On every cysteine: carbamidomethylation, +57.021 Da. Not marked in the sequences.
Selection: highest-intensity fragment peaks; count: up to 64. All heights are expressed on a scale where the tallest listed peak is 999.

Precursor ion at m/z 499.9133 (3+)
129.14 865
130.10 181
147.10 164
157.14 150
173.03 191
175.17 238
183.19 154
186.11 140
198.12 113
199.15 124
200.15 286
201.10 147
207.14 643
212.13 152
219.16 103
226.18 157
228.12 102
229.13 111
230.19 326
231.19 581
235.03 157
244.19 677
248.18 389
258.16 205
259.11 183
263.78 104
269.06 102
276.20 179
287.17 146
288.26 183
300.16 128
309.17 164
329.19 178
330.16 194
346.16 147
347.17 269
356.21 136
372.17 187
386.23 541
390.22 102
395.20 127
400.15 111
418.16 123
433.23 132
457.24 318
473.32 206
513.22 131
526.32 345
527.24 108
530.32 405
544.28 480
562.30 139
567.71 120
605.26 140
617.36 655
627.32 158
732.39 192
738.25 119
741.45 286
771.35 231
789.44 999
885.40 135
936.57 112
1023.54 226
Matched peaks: 147.10 = y1+ +K, 244.19 = y2+ +P, 372.17 = y3+ +K, 473.32 = y4+ +T, 530.32 = y5+ +G, 617.36 = y6+ +S, 309.17 = y6++, 732.39 = y7+ +D, 789.44 = y8+ +G, 395.20 = y8++, 936.57 = y9+ +F, 1023.54 = y10+ +S, 276.20 = b2+ +QF, 347.17 = b3+ +A, 562.30 = b5+ +QS, 129.14 = y1-H2O+, 226.18 = y2-H2O+, 258.16 = b2-H2O+, 329.19 = b3-H2O+, 330.16 = b3-NH3+, 544.28 = b5-H2O+, 248.18 = a2+, 457.24 = b4-H2O+ or y13+++, 513.22 = b10++ or y5-NH3+
Suggested sequence: QFAQSFGDSGTKPK, probability 99%
Modified residues: none; Monoisotopic mass: 1496.7260 Da; Mass error: -5.3 ppm; Explained intensity: 50%; Cleavages seen: 12 of 13; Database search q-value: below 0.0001; Source protein: enoyl-[acyl-carrier-protein] reductase (AB1Y20_004257, A0AB34J974); Location: 75-88; Species: Prymnesium parvum; Neutral mass: 1496.718 Da; Residues the ladder does not order: Q1-F2

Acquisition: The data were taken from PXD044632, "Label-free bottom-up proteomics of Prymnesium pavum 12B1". Sample from Prymnesium parvum. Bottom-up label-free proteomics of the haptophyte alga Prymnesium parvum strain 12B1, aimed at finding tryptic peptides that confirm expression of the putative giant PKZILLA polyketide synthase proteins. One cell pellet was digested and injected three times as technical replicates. The sample: strain: 12B1; material: lyophilized cell pellet; extract: tryptic peptides (urea/SDS lysate). The protein sample was treated with trypsin for digestion. Measured on Orbitrap Fusion (HCD). Fragments were measured at unit resolution, so match them within 0.5 m/z.